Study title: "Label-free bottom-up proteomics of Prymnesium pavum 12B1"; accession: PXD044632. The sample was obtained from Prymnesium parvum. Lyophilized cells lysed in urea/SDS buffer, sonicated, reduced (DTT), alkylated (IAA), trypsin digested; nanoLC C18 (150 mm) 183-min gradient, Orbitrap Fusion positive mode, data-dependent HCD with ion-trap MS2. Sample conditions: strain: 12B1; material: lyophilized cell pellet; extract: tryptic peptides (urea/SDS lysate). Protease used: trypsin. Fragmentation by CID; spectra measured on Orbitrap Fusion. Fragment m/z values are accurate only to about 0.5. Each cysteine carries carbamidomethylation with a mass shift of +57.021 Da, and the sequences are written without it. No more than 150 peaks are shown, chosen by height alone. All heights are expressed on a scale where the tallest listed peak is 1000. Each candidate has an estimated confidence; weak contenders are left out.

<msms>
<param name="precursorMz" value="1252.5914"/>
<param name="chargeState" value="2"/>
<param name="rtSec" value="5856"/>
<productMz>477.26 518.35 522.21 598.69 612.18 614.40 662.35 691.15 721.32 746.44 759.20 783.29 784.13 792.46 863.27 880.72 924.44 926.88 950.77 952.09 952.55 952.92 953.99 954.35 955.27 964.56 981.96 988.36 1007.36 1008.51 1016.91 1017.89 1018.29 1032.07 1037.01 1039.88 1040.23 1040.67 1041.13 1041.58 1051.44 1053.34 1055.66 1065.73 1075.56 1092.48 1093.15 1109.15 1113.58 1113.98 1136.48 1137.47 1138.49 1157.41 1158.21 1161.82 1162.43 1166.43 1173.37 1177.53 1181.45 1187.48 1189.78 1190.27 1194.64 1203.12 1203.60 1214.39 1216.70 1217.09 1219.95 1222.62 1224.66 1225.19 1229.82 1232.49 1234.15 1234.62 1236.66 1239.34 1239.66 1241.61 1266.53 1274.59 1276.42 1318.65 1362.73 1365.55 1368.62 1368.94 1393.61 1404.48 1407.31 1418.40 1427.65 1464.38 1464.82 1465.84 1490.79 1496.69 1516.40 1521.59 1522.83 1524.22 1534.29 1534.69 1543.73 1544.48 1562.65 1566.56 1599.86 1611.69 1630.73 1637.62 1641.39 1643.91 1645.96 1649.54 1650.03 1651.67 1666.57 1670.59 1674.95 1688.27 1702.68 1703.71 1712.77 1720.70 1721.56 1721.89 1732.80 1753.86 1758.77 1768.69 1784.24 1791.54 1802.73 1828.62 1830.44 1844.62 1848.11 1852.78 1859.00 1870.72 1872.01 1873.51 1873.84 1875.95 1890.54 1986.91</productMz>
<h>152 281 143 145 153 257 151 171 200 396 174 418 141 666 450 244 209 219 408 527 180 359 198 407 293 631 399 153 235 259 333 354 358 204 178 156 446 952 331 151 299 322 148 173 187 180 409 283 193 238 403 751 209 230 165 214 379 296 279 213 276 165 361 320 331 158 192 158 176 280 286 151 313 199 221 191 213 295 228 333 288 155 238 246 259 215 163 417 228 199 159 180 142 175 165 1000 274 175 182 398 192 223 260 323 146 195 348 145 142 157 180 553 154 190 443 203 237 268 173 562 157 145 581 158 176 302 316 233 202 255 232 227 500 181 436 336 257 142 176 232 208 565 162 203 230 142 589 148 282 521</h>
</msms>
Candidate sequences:
#1 LAYVALDFDQEM(ox)QTAASSSALEK [0.99]
Error: -4.2 ppm
Cleavages seen: 11 of 22
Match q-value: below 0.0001
Order not fixed by the main ion series: L1-A5, T14-A15, S17-K23
Assigned peaks:
  721.32 y(7)
  792.46 y(8)
  964.56 y(10)
  1092.48 y(11)
  1239.66 y(12)
  1368.62 y(13)
  1496.69 y(14)
  1611.69 y(15)
  1758.77 y(16)
  1873.84 y(17)
  1986.91 y(18)
  518.35 b(5)
  746.44 b(7)
  1008.51 b(9)
  1136.48 b(10)
  1712.77 b(15)
  1075.56 y(11)-NH3